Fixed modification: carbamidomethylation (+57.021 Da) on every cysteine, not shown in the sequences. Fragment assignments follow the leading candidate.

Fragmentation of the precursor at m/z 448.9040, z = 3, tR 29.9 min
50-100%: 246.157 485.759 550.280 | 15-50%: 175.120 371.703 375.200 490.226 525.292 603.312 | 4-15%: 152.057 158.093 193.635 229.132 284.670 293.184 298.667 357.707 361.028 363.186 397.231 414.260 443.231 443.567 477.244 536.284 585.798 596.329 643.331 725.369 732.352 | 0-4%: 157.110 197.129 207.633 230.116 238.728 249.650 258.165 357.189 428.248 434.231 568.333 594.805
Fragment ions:
ion	m/z
y1	175.120
y2	246.157
y3	375.200
y4	490.226
y5	603.312
y6	732.352
y10(2+)	594.805
b2(2+)	157.110
b3	414.260
b3(2+)	207.633
b6(2+)	371.703
b7(2+)	428.248
b8(2+)	485.759
b9(2+)	550.280
b10(2+)	585.798
y1-NH3	158.093
y2-NH3	229.132
y3-H2O	357.189
b3-NH3	397.231
b4-NH3	525.292
b5-NH3	596.329
b5-NH3(2+)	298.667
b6-NH3	725.369
b6-NH3(2+)	363.186
b8-NH3(2+)	477.244
precursor-NH3(3+)	443.231
internal TQ	230.116
precursor-NH3(3+)+i	443.567
Candidate: RRTQAEIDEAR, almost certain
Formula: C53H93N21O20 | Monoisotopic mass: 1343.6906 Da | Cleavages seen: 9 of 10 | Organism: Ruegeria pomeroyi | Neutral mass: 1343.690 Da | Order taken from the database: Q4-A5

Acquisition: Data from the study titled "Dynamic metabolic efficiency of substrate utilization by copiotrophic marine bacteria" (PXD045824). The study covers Alteromonas macleodii and Ruegeria pomeroyi DSS-3. Sample conditions: strain: DSS-3; material: cells; medium: acetate. The peptides result from digestion with trypsin. Run on Orbitrap Fusion.